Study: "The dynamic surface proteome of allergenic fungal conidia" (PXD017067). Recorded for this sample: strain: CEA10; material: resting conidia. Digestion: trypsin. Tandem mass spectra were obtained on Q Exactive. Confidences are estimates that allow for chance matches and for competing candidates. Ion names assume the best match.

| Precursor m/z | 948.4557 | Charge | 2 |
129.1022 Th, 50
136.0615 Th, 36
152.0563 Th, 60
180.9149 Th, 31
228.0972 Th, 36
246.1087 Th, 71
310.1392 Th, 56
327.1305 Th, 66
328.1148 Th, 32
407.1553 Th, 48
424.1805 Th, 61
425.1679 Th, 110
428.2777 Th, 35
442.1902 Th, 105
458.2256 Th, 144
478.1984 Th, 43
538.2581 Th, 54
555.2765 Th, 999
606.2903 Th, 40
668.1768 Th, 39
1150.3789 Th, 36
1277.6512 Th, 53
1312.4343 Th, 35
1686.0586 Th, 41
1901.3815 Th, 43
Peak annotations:
- 228.10: b3-H2O
- 246.11: b3
- 310.14: internal PPD
- 327.13: internal PDN
- 424.18: internal PPDN
- 458.23: y4
- 538.26: y5-NH3
- 555.28: y5
Likeliest peptide: SGTLTFEKSTM[+15.9949]AAPPDNL [uncertain, 60%]